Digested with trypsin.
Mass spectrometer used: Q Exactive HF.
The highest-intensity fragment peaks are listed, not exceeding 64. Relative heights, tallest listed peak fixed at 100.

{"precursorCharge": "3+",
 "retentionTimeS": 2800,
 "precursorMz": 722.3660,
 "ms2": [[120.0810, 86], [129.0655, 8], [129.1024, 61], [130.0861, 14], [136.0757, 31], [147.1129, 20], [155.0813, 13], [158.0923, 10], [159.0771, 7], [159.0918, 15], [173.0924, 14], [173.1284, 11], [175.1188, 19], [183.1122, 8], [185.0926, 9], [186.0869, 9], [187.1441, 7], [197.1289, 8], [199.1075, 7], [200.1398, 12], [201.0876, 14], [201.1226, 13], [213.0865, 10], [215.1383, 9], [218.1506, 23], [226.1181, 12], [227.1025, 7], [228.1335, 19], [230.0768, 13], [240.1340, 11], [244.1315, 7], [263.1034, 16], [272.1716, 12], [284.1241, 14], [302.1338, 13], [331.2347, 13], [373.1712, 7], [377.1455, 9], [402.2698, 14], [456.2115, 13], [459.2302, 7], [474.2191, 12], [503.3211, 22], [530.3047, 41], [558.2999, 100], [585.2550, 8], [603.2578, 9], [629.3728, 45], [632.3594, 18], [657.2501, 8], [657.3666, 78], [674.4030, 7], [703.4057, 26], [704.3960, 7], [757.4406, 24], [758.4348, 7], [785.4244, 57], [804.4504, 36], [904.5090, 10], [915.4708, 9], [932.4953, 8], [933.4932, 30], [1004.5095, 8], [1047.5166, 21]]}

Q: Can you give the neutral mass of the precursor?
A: The expression (m/z − 1.00728) × 3 evaluates to 2164.076 Da.

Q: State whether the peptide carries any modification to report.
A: Negative.

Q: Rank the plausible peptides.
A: SRGTGVVQFDNAETAETAIAK [99%]

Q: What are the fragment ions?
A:
ion	m/z
b6	558.30
imm. F	120.08
b7	657.37
y1-H2O	129.10
b8	785.42
a7	629.37
a6	530.30
y8	804.45
y9	933.49
y7	703.41
y2	218.15
y5	503.32
b10	1047.52
y1	147.11
int VQ	228.13
y6	632.36
int FD	263.10
int TA	173.09
y4	402.27
int AE	201.09
int AET-H2O	284.12
y1-NH3	130.09
y3	331.23
int AET	302.13
int TA-H2O	155.08
y2-NH3	201.12
int DN	230.08
y2-H2O	200.14
int NA-CO	158.09
b9-NH3	915.47
int NA	186.09
int FDN	377.15
y10	1004.51
b9	932.50
int GT	159.08
b5	459.23
int AETA	373.17